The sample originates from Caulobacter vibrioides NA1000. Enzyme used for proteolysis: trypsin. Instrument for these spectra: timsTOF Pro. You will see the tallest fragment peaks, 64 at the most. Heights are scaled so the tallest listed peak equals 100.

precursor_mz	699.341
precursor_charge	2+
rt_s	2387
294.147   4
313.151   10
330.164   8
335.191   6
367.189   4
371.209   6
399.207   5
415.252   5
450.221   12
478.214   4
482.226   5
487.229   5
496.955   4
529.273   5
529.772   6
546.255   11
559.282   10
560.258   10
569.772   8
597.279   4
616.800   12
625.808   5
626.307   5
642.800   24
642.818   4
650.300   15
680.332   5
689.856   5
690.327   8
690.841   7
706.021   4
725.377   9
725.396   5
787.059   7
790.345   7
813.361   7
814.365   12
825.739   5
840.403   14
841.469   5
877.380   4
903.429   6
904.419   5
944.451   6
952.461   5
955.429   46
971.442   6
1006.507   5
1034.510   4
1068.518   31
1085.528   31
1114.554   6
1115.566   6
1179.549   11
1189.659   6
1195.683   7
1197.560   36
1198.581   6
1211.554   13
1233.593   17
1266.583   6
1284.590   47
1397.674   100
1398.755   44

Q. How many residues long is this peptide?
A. 11 residues long.

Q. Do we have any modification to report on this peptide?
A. No reportable modification.

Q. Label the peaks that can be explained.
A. 1397.674 = parent | 1284.590 = y10 | 955.429 = y7 | 1197.560 = y9 | 1068.518 = y8 | 1085.528 = b9 | 642.800 = y10^2 | 840.403 = y6 | 616.800 = b10^2 | 450.221 = y3 | 1179.549 = y9-H2O | 313.151 = y2 | 725.377 = y5 | 690.327 = parent-H2O^2 | 330.164 = b3 | 1266.583 = y10-H2O | 478.214 = y7^2 | 597.279 = y4

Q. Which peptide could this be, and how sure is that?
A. ISEIDDKFHFF
Match confidence: high